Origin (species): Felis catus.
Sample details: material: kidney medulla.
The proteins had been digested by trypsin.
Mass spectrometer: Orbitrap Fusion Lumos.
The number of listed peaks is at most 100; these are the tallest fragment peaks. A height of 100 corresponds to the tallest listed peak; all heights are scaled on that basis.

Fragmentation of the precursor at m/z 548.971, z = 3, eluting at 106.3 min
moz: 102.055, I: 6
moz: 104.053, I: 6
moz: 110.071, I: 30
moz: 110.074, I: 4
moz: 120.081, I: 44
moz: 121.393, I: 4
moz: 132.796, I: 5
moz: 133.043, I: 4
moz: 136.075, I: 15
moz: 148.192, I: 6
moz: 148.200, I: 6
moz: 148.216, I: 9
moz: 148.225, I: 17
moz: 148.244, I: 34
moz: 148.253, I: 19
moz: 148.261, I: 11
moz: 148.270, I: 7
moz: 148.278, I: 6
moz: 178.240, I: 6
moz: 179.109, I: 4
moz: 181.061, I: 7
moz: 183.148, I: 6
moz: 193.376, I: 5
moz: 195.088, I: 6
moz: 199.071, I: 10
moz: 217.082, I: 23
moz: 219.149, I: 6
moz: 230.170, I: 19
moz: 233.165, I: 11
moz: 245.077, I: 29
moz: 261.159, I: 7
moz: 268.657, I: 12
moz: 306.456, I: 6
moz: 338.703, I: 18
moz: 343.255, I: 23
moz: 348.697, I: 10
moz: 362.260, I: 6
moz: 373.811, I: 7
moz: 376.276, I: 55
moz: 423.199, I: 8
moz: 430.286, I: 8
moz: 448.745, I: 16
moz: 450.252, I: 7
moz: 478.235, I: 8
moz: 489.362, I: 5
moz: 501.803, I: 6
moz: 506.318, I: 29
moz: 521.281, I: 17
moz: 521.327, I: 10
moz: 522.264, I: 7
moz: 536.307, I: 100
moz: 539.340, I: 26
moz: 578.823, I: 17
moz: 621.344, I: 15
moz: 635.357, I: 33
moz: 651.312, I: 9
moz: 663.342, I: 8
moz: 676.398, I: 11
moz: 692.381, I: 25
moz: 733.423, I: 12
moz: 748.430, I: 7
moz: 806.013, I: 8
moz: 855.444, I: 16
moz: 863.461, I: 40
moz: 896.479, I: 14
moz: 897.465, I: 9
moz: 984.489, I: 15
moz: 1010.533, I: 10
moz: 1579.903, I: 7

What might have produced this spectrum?
VLHGDLIDFVC[Carbamidomethyl]K[TMT6plex]
Certainty: firm, 99%

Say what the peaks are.
110.071 immonium H | 120.081 immonium F | 133.043 immonium C(cam) | 230.170 whole tag | 268.657 y2 2+ | 376.276 y1 | 423.199 int. LHGD | 522.264 b5 | 536.307 y2 | 635.357 b6 | 748.430 b7 | 863.461 b8 | 897.465 y5 | 1010.533 b9

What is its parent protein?
Sushi domain-containing protein (F13B, A0ABI7W620), residues 476 to 487.